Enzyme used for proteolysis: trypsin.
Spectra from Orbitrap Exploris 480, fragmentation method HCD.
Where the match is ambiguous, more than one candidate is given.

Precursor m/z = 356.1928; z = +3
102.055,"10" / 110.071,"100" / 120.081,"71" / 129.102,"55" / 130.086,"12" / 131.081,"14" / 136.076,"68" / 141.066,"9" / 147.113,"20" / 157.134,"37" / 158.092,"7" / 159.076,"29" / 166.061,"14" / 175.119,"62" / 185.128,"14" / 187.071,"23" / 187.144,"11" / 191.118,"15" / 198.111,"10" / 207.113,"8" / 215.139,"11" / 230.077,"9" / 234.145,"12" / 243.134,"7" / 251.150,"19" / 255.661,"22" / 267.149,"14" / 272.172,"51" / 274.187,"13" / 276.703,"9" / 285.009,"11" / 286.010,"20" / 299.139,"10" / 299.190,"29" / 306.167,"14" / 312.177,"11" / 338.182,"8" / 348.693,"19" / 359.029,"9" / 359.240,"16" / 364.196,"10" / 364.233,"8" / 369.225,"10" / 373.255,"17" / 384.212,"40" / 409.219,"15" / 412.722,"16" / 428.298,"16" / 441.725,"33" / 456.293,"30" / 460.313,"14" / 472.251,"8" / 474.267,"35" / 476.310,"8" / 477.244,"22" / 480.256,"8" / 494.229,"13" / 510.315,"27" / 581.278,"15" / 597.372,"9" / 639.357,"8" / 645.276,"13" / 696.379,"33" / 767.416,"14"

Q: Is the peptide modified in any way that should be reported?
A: Negative.

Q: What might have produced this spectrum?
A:
* LADAGEHVVR - near certain

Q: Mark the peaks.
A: 175.12 -> y1 | 274.19 -> y2 | 373.26 -> y3 | 510.32 -> y4 | 255.66 -> y4++ | 639.36 -> y5 | 696.38 -> y6 | 348.69 -> y6++ | 767.42 -> y7 | 384.21 -> y7++ | 441.73 -> y8++ | 477.24 -> y9++ | 185.13 -> b2 | 158.09 -> y1-NH3 | 157.13 -> a2 | 102.06 -> E immonium | 110.07 -> H immonium

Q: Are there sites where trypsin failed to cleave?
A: Count: 0.

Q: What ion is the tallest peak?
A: mz=110.071; ion=H immonium; description=the immonium ion of histidine